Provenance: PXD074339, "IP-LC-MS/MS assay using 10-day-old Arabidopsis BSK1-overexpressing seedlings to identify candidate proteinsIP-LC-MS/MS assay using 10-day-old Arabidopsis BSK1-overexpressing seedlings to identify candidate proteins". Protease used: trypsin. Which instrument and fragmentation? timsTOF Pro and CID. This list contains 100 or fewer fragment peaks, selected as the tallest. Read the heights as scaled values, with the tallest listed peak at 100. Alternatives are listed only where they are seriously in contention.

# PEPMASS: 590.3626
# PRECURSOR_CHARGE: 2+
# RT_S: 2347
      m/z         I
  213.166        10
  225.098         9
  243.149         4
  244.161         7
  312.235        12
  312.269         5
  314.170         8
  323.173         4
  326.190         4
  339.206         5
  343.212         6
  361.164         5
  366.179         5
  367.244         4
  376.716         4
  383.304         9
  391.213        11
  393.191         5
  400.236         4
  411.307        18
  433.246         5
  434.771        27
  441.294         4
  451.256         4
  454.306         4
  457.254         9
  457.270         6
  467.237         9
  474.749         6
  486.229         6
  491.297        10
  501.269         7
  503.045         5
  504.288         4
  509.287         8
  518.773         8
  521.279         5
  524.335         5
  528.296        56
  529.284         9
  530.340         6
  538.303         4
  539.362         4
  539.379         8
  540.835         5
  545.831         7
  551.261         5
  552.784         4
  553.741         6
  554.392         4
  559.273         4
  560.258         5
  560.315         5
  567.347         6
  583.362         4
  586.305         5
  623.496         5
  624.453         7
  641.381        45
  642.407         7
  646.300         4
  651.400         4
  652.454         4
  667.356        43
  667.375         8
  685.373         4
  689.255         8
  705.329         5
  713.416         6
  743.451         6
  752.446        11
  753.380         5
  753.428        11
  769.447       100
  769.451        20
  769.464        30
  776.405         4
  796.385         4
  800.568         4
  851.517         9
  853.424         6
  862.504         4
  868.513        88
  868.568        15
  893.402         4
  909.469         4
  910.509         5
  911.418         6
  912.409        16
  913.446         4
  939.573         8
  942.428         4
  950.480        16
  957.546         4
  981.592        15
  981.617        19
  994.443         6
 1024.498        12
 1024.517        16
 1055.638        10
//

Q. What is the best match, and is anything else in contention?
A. VVLVQIANPAR, probability 0.99

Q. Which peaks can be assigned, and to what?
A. [(343.212, "y3"), (457.254, "y4"), (528.296, "y5"), (641.381, "y6"), (769.447, "y7"), (868.513, "y8"), (981.592, "y9"), (491.297, "y9²⁺"), (540.835, "y10²⁺"), (312.235, "b3"), (411.307, "b4"), (539.362, "b5"), (652.454, "b6"), (326.190, "y3-NH3"), (376.716, "y7-NH3²⁺"), (383.304, "a4"), (624.453, "a6"), (454.306, "int(LVQI)")]

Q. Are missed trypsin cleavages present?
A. No missed cleavages.

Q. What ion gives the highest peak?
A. The ion y7 gives the peak at m/z 769.447; it corresponds to the last 7 residues (QIANPAR), charge 1+.

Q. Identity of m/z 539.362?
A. Ion b5 is the peak at m/z 539.362: the first 5 residues (VVLVQ), charge 1+.